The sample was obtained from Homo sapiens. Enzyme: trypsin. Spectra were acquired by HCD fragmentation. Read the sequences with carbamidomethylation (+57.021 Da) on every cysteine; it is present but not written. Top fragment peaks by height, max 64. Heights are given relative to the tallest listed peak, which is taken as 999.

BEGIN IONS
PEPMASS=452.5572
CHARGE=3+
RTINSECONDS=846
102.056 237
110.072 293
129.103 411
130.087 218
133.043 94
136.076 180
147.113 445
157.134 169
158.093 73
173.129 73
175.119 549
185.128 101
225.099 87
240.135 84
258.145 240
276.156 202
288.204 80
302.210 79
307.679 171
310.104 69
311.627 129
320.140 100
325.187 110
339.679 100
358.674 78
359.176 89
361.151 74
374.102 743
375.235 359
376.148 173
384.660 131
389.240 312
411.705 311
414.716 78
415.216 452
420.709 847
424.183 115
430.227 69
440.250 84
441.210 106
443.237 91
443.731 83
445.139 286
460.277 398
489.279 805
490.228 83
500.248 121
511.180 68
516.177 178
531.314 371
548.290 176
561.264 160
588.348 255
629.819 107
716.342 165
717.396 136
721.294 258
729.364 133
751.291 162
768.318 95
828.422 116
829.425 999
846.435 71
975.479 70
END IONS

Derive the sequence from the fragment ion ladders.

Charge 3+ and m/z 452.5572 put the neutral mass of the precursor at 1354.650 Da.

y series, C-terminal residue first, counted from water plus a proton (19.018):
y1 175.119: +156.101 = R
y2 288.204: +113.085 = L/I
y3 375.235: +87.031 = S
y4 489.279: +114.044 = N
y5 588.348: +99.069 = V
y6 717.396: +129.048 = E
y7 846.435: +129.039 = E
y8 975.479: +129.044 = E
From the last y ion to the intact peptide (MH+): 380.18 = a gap, left open

Partial sequence: [380.18 Da]EEEVNSLR. Each L may be isoleucine.

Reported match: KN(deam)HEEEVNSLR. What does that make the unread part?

KN(deam)H weighs 380.181, for the gap of 380.18.
Whole peptide: calculated 1354.648 Da, measured 1354.650.

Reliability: 0.98
Fragment assignments: {"immonium E": 102.06, "immonium H": 110.07, "y_1-NH3": 158.09, "y_1": 175.12, "y_2": 288.20, "b_5-NH3++": 311.63, "b_5++": 320.14, "y_3": 375.24, "b_6-NH3++": 376.15, "b_6++": 384.66, "y_7-H2O++": 414.72, "y_4": 489.28, "int(N(deam)HEE)": 511.18, "y_5": 588.35, "y_6": 717.40, "b_6-NH3": 751.29, "b_6": 768.32, "y_7-H2O": 828.42, "y_7": 846.44, "y_8": 975.48}